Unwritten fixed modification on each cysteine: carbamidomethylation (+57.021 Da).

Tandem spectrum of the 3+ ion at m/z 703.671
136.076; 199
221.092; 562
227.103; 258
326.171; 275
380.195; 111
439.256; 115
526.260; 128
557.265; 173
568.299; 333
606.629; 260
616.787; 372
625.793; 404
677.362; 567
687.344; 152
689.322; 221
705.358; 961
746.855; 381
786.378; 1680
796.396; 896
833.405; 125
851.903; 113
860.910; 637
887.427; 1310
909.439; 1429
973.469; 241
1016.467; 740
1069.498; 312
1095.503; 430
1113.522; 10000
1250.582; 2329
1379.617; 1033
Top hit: YGAPEVLEHPETPYTYSR 0.99
Modifications: none | Explained intensity: 96% | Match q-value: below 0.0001 | Residues the ladder does not order: T15-R18
Matched peaks:
136.076: imm. Y
221.092: b2
227.103: int(PE)
326.171: int(PEV)
380.195: int(LEH)
439.256: int(PEVL)
526.260: y4
557.265: y9++
568.299: int(PEVLE)
606.629: y15+++
616.787: y10-H2O++
625.793: y10++
689.322: y5
705.358: int(PEVLEH)
746.855: y12++
786.378: y6
796.396: y13++
851.903: y14-H2O++
860.910: y14++
887.427: y7
909.439: y15++
973.469: y17++
1016.467: y8
1095.503: y9-H2O
1113.522: y9
1250.582: y10
1379.617: y11

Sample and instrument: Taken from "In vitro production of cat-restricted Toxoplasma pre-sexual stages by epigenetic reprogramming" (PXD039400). Organisms in this study: Homo sapiens and Toxoplasma gondii RH. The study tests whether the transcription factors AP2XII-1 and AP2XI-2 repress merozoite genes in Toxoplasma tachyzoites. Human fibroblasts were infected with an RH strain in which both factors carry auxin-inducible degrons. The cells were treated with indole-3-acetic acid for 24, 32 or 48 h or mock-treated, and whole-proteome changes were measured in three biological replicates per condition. Sample details: strain: RH AP2XII-1 mAID / AP2XI-2 mAID; material: infected human foreskin fibroblast cells; genotype: AP2XII-1 and AP2XI-2 conditional double knockdown (auxin-inducible degron); treatment: indole-3-acetic acid (AP2 depletion); time: 48 h; medium: DMEM with 10% fetal bovine serum. The proteins were cleaved with trypsin. Mass spectrometer: Q Exactive HF.